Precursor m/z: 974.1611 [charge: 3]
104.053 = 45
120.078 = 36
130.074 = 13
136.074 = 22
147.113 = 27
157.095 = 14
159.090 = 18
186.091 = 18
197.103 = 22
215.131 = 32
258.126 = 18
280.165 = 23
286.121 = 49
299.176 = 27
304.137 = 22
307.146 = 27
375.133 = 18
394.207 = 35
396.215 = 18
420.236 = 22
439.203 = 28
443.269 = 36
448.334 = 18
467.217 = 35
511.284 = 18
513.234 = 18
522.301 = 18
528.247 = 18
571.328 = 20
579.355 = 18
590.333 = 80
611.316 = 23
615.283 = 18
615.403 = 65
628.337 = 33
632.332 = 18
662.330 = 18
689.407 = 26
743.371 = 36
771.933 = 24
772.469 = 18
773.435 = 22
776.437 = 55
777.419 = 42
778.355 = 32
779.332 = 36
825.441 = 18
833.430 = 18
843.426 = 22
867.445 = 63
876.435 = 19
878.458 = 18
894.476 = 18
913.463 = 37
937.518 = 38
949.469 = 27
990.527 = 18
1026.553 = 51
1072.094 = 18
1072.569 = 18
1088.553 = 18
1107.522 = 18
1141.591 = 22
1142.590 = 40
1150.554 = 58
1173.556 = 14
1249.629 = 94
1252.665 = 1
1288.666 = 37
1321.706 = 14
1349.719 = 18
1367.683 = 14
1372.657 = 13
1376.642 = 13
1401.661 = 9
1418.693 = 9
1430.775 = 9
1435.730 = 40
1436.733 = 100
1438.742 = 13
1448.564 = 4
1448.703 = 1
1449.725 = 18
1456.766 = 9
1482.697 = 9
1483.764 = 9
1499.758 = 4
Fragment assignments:
- immonium M, 104.053
- immonium Y, 136.074
- y(1), 147.113
- b(3)-H2O, 286.121
- b(3), 304.137
- y(2), 307.146
- int VC(+57.02)D, 375.133
- y(5), 590.333
- y(6), 689.407
- y(7), 776.437
- b(7), 778.355
- y(9), 990.527
- y(10), 1150.554
- b(11), 1173.556
- y(11), 1249.629
- y(13), 1449.725
Proposed sequence: ATMYPDVPIGQLGQTVVC(+57.02)DVSVGLIC(+57.02)K
Confidence: high
PTMs: carbamidomethylation on C18 and carbamidomethylation on C26
Chemical formula: C127H210N32O40S3
Precursor mass error: +2.4 ppm
Share of listed intensity explained: 27%
Backbone bonds with an ion: 12 of 26
Protein: Mucin-2 (MUC2, Q02817)
Residues: 1825-1851
Protein's organism: Homo sapiens

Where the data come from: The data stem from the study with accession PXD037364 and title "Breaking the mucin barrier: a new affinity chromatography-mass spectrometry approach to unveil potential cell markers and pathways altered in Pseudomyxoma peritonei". Species listed for the study: Homo sapiens and Trypanosoma cruzi cruzi. Proteins were cut into peptides with trypsin. The instrument used was TripleTOF 6600.